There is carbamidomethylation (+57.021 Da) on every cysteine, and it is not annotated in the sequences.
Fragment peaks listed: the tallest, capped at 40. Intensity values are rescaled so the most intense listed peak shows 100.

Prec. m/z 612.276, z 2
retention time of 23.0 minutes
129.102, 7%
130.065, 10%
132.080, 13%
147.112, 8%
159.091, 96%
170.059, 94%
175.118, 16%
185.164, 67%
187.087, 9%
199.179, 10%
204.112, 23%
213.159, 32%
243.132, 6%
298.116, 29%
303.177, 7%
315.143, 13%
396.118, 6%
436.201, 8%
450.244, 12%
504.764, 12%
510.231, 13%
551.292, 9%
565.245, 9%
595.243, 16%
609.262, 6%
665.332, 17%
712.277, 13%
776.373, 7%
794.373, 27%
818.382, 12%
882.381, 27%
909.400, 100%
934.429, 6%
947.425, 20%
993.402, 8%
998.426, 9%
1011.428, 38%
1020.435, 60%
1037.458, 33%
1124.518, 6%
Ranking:
- WQDENTFQR: confident, 99%
Formula: C53H74N16O18 | Matched intensity: 47% | Species: Caenorhabditis elegans | Precursor neutral mass: 1222.537 Da
Assignments: 175.12 -> y1; 303.18 -> y2; 450.24 -> y3; 551.29 -> y4; 665.33 -> y5; 794.37 -> y6; 909.40 -> y7; 1037.46 -> y8; 315.14 -> b2; 1020.44 -> y8-NH3; 510.23 -> y8-H2O²⁺; 298.12 -> b2-NH3; 159.09 -> immonium W

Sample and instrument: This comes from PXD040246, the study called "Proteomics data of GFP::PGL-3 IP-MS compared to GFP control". Species of origin: Caenorhabditis elegans. Sample conditions: material: embryos; treatment: heat stress (26 °C); extract: GFP-Trap immunoprecipitation. Digested with trypsin. Instrument = Orbitrap Exploris 480; fragmentation = HCD.